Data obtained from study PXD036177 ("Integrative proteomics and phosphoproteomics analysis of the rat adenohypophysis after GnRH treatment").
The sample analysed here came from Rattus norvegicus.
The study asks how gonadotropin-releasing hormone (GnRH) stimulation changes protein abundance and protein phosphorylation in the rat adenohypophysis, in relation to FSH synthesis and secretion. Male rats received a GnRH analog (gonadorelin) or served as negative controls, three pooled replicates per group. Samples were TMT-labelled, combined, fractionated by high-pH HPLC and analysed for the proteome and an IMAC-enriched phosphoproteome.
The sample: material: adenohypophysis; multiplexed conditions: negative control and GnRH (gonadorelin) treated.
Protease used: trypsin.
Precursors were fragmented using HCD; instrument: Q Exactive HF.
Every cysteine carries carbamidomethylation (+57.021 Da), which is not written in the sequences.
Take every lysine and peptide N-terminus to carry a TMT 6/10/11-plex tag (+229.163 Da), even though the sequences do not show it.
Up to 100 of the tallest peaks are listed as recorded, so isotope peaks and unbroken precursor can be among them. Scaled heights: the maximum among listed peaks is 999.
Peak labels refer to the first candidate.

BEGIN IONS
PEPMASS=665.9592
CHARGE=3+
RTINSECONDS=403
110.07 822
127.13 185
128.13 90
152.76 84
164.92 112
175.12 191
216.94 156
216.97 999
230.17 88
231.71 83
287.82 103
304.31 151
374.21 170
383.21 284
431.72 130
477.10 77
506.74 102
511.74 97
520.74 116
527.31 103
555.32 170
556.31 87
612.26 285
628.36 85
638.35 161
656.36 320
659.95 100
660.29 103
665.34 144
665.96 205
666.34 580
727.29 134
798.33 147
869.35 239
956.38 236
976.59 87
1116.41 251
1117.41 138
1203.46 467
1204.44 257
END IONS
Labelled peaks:
y1 +R	175.12
y4 +CYN	612.26
y5 +D	727.29
y6 +A	798.33
y7 +A	869.35
y8 +S	956.38
y9 +C	1116.41
y10 +S	1203.46
b3 +STH	555.32
b4 +T	656.36
b7^2+ +HSC	520.74
b4-H2O	638.35
b6-H2O^2+	431.72
b7-H2O^2+	511.74
a3	527.31
a4	628.36
p-H2O^3+	659.95
p^3+	665.96
immonium H	110.07
cleaved tag	230.17
tag reporter	127.13
tag reporter	128.13
p-H2O^3+ iso1	660.29
y9 iso1	1117.41
Top hit: STHTHSCSAADCYNR
Certainty: secure
Modified residues: only the fixed ones
Elemental formula: C76[13C]4H123N26[15N]O29S2
Monoisotopic mass: 1994.8526 Da
Share of listed intensity explained: 58%
Backbone bonds with an ion: 10 of 14
Neutral mass: 1994.856 Da
Order not fixed by the main ion series: S1-H3, C12-N14